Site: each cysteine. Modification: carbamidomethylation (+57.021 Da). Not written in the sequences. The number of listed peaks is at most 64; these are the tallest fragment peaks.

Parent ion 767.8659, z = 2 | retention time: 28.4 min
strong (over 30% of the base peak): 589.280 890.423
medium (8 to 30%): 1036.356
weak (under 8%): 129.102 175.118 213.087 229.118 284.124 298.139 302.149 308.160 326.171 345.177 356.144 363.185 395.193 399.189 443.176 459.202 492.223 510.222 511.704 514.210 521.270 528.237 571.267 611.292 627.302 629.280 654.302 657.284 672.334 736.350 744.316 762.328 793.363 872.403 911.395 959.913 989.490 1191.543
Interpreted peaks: 363.185 y3 | 492.223 y4 | 589.280 y5 | 736.350 y6 | 793.363 y7 | 890.423 y8 | 989.490 y9 | 1191.543 y11 | 459.202 b4 | 129.102 y1-H2O | 345.177 y3-H2O | 571.267 y5-H2O | 872.403 y8-H2O | 213.087 b2-H2O | 326.171 b3-H2O | 627.302 b6-H2O | 229.118 internal LD | 302.149 internal PGF | 356.144 internal PEE | 443.176 internal PEES | 657.284 internal PGFPEE
Proposed sequence: ETLDSVPGFPEESK
Confidence: 0.99
Theoretical neutral mass: 1533.7199 Da
Error: -1.7 ppm
Share of listed intensity explained: 78%
Cleavages seen: 9 of 13
Protein: Uncharacterized protein (PPAR00522_LOCUS17315, A0A7S0VEA6)
Measured neutral mass: 1533.717 Da

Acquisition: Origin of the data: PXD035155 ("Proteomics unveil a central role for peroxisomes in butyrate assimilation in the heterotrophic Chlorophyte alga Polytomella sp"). Organism: Polytomella sp. SAG 198.80. Experimental condition: strain: SAG 198.80; material: cells; medium: HBP medium with butyrate (1 gC/L); time: exponential growth phase. Proteolysis was carried out with trypsin. Mass spectrometer: Q Exactive HF.